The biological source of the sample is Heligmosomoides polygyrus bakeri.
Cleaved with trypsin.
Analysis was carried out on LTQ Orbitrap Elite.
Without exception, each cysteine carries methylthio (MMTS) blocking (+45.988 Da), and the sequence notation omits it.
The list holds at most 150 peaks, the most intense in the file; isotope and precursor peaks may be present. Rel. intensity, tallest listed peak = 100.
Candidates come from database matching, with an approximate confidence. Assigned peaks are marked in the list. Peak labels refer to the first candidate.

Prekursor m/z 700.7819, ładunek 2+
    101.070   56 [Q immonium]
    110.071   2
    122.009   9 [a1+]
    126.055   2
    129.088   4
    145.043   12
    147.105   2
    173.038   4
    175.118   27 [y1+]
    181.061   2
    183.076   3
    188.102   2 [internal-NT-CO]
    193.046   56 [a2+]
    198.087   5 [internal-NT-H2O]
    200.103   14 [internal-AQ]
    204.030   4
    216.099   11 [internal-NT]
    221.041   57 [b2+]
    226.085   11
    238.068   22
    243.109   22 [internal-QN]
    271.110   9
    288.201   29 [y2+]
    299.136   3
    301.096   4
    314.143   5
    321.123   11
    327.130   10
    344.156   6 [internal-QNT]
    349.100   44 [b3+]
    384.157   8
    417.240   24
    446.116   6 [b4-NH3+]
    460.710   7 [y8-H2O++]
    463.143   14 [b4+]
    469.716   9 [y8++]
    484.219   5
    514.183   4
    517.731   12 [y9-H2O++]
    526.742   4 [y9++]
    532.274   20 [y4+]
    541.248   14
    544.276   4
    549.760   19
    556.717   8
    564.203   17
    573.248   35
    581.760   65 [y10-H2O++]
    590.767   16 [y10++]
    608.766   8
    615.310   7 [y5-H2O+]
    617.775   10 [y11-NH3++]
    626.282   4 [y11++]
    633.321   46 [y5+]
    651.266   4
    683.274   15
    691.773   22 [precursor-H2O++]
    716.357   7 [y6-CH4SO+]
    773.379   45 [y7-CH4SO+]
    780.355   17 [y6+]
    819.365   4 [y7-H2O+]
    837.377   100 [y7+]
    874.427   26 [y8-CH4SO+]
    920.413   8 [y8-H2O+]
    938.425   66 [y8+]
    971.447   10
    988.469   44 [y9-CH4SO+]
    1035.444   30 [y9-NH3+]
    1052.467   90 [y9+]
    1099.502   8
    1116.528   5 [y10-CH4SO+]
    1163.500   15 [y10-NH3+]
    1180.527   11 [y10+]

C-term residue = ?
Arginine, written R.

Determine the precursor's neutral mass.
1399.549 Da = 2 × (m/z − 1.00728).

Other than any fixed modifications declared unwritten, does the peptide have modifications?
Yes, the peptide carries oxidation on M7.

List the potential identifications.
CAQNTGM[Oxidation]TDELR
Match confidence: 0.99

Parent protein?
SCP domain-containing protein (HPBE_LOCUS4593, A0A183FE39), residues 236 to 247.

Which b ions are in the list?
b2, b3 and b4.

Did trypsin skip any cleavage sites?
No missed cleavages.

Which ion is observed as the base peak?
At m/z 837.377: y7+, corresponding to the last 7 residues (GMTDELR), charge 1+.